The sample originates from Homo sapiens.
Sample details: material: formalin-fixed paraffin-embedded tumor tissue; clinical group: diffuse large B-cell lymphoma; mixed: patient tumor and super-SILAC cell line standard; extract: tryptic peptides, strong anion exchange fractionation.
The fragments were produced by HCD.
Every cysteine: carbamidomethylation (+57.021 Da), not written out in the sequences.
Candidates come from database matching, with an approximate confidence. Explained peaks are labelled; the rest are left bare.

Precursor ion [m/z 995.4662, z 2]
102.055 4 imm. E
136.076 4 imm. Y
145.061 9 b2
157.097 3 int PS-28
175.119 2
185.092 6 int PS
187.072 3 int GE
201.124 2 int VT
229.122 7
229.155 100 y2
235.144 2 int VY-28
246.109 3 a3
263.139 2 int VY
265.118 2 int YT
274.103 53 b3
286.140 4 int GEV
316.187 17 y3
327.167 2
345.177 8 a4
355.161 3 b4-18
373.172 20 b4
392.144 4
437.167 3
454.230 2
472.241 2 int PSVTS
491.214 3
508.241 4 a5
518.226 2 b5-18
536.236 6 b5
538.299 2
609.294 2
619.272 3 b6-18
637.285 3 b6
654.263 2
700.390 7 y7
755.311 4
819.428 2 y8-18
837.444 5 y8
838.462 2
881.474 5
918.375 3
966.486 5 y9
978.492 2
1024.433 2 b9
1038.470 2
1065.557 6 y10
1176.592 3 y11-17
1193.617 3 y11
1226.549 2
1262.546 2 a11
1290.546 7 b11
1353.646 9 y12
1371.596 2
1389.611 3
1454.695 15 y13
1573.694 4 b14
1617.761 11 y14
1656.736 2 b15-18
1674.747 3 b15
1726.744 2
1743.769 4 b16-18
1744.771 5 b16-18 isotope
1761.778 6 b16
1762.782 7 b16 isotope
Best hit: SGEVYTCQVEHPSVTSPL, very strong
Chemical formula: C85H132N22O31S
Monoisotopic mass: 1988.9150 Da
Error: +1.5 ppm
Matched intensity: 87%
Backbone bonds with an ion: 13 of 17
Observed mass: 1988.918 Da
Order not fixed by the main ion series: S1-G2, P12-V14, P17-L18